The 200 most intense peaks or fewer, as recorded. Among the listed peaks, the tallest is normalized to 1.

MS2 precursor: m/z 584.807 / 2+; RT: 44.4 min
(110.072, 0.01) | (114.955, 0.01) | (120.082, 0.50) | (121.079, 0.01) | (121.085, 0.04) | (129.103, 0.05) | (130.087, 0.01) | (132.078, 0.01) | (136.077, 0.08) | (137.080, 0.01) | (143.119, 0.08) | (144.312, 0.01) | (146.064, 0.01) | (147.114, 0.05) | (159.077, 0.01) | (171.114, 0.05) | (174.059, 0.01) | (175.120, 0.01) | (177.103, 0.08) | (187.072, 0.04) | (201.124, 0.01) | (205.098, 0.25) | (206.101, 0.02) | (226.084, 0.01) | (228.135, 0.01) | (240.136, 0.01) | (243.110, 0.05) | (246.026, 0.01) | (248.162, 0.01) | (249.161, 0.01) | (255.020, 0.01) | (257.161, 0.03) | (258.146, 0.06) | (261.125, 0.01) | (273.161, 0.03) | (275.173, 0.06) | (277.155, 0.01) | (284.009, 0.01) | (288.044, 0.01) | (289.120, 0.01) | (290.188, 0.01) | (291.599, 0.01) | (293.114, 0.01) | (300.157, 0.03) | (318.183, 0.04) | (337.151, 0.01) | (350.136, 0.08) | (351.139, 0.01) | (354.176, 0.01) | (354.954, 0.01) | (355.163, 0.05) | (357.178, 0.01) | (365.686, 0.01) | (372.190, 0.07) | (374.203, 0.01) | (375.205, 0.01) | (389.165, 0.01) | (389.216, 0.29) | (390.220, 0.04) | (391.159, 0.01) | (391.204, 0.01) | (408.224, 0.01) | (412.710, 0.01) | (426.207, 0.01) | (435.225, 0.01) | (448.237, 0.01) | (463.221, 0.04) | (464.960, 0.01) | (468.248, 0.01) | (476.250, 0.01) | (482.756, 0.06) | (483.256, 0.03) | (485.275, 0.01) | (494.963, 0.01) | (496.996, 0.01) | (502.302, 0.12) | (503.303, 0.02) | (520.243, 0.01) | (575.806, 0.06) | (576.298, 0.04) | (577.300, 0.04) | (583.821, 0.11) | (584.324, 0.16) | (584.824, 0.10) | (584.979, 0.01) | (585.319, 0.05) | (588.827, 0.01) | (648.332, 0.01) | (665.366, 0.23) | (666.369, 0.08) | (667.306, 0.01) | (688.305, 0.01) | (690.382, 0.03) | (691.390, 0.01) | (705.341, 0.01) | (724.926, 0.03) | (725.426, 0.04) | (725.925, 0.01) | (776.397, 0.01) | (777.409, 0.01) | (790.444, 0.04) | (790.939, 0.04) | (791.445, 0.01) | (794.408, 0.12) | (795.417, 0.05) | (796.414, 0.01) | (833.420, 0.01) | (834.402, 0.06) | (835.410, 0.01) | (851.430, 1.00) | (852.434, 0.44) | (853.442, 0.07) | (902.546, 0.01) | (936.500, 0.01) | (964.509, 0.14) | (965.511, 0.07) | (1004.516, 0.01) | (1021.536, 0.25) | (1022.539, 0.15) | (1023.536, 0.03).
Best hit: FGIGEYINQK (99%)
Formula: C54H81N13O16; Monoisotopic mass: 1167.5924 Da; Share of listed intensity explained: 82%; Bonds covered: 9 of 9; Source protein: Reticulophagy regulator 1 (RETREG1, Q9H6L5); Observed mass: 1167.599 Da; Order not shown by the fragments: none
Peak assignments:
ion	m/z
y7+	851.430
F immonium	120.082
y7+ 13C	852.434
y3+	389.216
b2+	205.098
y9+	1021.536
y5+	665.366
y9+ 13C	1022.539
y8+	964.509
y6+	794.408
y4+	502.302
a2+	177.103
y5+ 13C	666.369
Y immonium	136.077
int. GI-CO	143.119
int. GEY	350.136
y3-NH3+	372.190
y7+ 13C2	853.442
y8+ 13C	965.511
y2-NH3+	258.146
p-H2O++	575.806
y7-NH3+	834.402
y2+	275.173
y1+	147.114
int. GI	171.114
int. NQ	243.110
y1-H2O+	129.103
y6+ 13C	795.417
b3+	318.183
p-NH3++	576.298
y3+ 13C	390.220
F immonium 13C	121.085
int. IGEY	463.221
int. GE	187.072
y9+ 13C2	1023.536
int. IGE	300.157
y2-H2O+	257.161
b2+ 13C	206.101
y4+ 13C	503.303
b4+	375.205
y7-NH3+ 13C	835.410
y7-H2O+	833.420
y6-H2O+	776.397
int. IN	228.135
int. YI-CO	249.161
y9-NH3+	1004.516
y4-NH3+	485.275
y1-NH3+	130.087
y5-NH3+	648.332
int. EYIN	520.243
y6+ 13C2	796.414
int. GIGE	357.178
b6+	667.306
a3+	290.188
int. EY	293.114
int. YI	277.155
int. GEY 13C	351.139
int. GE-CO	159.077
Y immonium 13C	137.080

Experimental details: The sample was prepared from Homo sapiens. Fragmentation technique: HCD.